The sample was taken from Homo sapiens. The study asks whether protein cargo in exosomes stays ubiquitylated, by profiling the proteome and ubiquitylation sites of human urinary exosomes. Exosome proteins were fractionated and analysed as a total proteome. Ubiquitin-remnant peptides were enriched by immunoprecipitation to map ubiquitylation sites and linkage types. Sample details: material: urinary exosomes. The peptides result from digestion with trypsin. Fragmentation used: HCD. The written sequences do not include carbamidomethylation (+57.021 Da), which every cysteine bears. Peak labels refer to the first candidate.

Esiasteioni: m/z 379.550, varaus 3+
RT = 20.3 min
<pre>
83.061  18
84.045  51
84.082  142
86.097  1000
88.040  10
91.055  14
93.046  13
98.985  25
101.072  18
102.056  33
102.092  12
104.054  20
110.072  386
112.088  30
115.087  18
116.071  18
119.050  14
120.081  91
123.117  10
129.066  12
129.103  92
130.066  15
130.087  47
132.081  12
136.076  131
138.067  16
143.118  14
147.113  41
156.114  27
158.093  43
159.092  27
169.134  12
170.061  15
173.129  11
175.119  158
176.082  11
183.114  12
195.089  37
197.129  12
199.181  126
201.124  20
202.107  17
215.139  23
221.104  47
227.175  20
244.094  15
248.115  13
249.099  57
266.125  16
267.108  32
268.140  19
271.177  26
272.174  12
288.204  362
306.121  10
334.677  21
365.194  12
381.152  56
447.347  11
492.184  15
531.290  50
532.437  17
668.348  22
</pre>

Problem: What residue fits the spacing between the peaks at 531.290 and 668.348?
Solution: Subtraction gives 137.058, which matches the residue mass of histidine (H) (137.059).

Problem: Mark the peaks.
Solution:
175.119 → y1+ +R
288.204 → y2+ +I
531.290 → y5+ +GAD
668.348 → y6+ +H
334.677 → y6++
227.175 → b2+ +LL
158.093 → y1-NH3+
271.177 → y2-NH3+
199.181 → a2+
101.072 → GA-CO internal
129.066 → GA internal
195.089 → HG internal
244.094 → GAD internal
249.099 → EH-H2O internal
266.125 → HGA internal
267.108 → EH internal
381.152 → HGAD internal
84.045 → imm. E-H2O
86.097 → imm. L/I
88.040 → imm. D
102.056 → imm. E
110.072 → imm. H
112.088 → imm. R-NH3

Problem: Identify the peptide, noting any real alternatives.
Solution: LLIEHGADIR
Confidence in the match: 0.85